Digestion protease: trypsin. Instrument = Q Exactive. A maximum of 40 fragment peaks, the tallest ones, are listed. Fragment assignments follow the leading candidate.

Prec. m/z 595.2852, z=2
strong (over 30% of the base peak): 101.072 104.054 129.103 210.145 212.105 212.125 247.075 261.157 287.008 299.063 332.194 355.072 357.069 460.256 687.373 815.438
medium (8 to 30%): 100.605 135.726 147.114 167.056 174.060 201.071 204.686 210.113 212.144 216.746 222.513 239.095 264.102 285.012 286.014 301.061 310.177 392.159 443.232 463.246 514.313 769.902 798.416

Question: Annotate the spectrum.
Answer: 147.11 [y1+] | 261.16 [y2+] | 332.19 [y3+] | 460.26 [y4+] | 687.37 [y6+] | 815.44 [y7+] | 247.08 [b2+] | 129.10 [y1-H2O+] | 443.23 [y4-NH3+] | 798.42 [y7-NH3+] | 101.07 [immonium Q] | 104.05 [immonium M]

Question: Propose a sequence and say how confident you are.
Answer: MDQQNIQANK 99%

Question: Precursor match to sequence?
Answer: Error in ppm: +0.1 (calculated m/z 595.2851).